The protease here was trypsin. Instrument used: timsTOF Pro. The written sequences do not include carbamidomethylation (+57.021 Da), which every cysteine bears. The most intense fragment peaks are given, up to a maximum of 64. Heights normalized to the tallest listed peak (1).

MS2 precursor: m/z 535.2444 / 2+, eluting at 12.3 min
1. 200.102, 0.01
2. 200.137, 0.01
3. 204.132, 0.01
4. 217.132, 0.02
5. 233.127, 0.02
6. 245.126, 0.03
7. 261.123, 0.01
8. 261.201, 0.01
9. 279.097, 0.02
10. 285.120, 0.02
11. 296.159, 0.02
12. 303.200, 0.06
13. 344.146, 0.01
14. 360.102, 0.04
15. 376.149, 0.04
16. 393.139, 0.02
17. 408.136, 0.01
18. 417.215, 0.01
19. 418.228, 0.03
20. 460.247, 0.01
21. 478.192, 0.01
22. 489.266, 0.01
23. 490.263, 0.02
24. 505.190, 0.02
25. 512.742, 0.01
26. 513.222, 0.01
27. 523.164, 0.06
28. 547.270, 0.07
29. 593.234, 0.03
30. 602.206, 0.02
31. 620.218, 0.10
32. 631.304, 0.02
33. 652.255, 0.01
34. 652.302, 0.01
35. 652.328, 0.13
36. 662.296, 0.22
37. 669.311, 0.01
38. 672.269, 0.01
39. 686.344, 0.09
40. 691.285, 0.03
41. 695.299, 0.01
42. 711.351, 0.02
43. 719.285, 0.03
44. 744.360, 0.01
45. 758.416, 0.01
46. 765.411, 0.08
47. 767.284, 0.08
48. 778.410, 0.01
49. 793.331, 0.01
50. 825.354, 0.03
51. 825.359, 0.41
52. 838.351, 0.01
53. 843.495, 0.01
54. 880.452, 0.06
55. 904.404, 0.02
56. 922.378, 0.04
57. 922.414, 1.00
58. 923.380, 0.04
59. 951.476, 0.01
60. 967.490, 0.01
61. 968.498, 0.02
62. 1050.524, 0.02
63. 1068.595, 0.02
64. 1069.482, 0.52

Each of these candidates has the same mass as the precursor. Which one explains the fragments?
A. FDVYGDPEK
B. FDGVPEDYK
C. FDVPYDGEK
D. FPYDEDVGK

FPYDEDVGK, choice D.

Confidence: confident, 99%
Peaks accounted for: y2 (204.132), a2 (217.132), internal PY-28 (233.127), b2 (245.126), internal PY (261.123), internal YD (279.097), y3 (303.200), internal EDV (344.146), internal DED (360.102), internal PYD (376.149), internal YDE (408.136), y4 (418.228), internal PYDE (505.190), internal YDED (523.164), y5 (547.270), internal PYDED (620.218), b5 (652.255), y6 (662.296), internal PYDEDV (719.285), b6 (767.284), y7 (825.359), y8-18 (904.404), y8 (922.414), b8 (923.380), p (1069.482)